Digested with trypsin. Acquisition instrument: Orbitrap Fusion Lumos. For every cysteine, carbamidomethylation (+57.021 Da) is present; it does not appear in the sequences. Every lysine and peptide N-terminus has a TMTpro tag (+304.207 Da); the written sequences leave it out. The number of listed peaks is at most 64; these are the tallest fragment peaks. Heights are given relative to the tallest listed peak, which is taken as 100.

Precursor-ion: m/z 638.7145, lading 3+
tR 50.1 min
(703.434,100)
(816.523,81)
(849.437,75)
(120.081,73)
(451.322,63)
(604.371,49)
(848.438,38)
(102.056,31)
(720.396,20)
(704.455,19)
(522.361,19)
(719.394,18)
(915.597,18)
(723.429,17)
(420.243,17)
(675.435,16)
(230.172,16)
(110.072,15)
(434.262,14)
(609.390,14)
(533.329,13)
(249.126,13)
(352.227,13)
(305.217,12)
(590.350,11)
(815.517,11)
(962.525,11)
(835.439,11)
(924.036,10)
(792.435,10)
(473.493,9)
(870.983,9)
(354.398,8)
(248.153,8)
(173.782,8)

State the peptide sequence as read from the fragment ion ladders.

Charge 3+ and m/z 638.7145 put the neutral mass of the precursor at 1913.122 Da.

In the y series, reading runs from the C-terminus and begins at water plus a proton (19.018):
y1 451.322: +432.304 = K(+304.21)
y2 522.361: +71.039 = A
y3 609.390: +87.029 = S
y4 723.429: +114.039 = N
Going from the last y ion to the whole peptide (MH+): 1190.70 = residues left unassigned

Stepping through the b ions from the N-terminus, beginning from a proton (1.007):
b1 434.262: +433.255 = E with the terminal +304.21
b3 604.371: +170.109 = perhaps A + V, or G + L/I (order unknown)
b4 703.434: +99.063 = V
b5 816.523: +113.089 = L/I
b6 915.597: +99.074 = V

Given the precursor mass, the b ion at 915.597 and the y ion at 723.429 break bonds that are 276.11 apart: perhaps E + F (order unknown)

Putting the steps together: E(170.109 Da)VLV(276.11 Da)NSAK. This is not a full sequence. Mass does not tell L from I, so L stands for either.

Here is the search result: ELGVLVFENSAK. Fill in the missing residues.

- LG: calculated 170.106, observed 170.109
- FE: calculated 276.111, observed 276.11
The peptide's calculated mass is 1913.112 Da.

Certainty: high, 99%
Peak identities: y1 = 451.322, y2 = 522.361, y3 = 609.390, y4 = 723.429, b1 = 434.262, b3 = 604.371, b4 = 703.434, b5 = 816.523, b6 = 915.597, y5-NH3 = 835.439, imm(E) = 102.056, imm(F) = 120.081, tag ion = 305.217